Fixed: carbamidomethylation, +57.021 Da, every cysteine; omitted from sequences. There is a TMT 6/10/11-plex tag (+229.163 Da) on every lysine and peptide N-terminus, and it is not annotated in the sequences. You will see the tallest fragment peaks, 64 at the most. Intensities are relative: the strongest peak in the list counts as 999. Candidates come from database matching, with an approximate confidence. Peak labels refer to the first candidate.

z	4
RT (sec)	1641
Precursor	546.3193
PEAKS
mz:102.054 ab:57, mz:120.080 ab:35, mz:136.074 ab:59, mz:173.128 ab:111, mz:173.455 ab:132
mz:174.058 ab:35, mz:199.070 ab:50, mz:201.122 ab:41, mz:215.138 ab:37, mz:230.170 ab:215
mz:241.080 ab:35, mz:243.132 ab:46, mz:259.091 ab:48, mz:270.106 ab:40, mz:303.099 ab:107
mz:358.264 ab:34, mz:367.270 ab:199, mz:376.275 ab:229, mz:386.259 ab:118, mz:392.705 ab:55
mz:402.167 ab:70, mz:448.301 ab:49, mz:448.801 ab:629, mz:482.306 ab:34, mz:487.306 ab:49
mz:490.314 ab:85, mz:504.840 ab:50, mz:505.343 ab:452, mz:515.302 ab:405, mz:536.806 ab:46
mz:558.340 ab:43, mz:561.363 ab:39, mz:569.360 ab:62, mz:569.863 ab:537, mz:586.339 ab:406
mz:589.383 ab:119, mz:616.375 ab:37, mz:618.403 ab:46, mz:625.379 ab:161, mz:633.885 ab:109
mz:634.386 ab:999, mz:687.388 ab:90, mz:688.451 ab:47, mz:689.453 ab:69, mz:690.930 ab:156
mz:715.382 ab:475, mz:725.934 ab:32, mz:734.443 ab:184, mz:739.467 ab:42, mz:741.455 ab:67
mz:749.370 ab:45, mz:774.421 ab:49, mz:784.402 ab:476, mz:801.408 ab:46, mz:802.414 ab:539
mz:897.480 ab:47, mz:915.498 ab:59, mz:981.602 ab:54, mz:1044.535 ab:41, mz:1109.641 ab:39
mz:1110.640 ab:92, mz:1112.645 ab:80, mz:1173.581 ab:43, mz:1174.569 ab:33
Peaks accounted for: E immonium 102.054; Y immonium 136.074; int. SI-CO 173.128; int. SI 201.122; int. IE-CO 215.138; cleaved tag 230.170; int. EE-H2O 241.080; int. IE 243.132; int. EE 259.091; a(2) 358.264; y(2)++ 367.270; y(1) 376.275; b(2) 386.259; y(3)++ 448.801; a(3) 487.306; y(4)++ 505.343; b(3) 515.302; a(4) 558.340; y(5)++ 569.863; b(4) 586.339; y(6)-H2O++ 625.379; y(6)++ 634.386; a(5) 687.388; y(7)++ 690.930; b(5) 715.382; y(8)-NH3++ 725.934; y(8)++ 734.443; a(6) 774.421; b(6)-H2O 784.402; b(6) 802.414; b(7)-H2O 897.480; b(7) 915.498; b(8) 1044.535; b(9) 1173.581
Best candidate: GVEAESIEELYKK [99%]
Mods: only the fixed ones | Chemical formula: C90[13C]12H167N18[15N]3O30 | Monoisotopic mass: 2181.2501 Da | Mass error: -0.9 ppm | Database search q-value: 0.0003 | Residues the ladder does not order: G1-V2

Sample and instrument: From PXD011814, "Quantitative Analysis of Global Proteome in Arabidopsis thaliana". The sample was obtained from Arabidopsis thaliana. Conditions of this sample: material: seedling. The proteins had been digested by trypsin. Instrument: Q Exactive, HCD.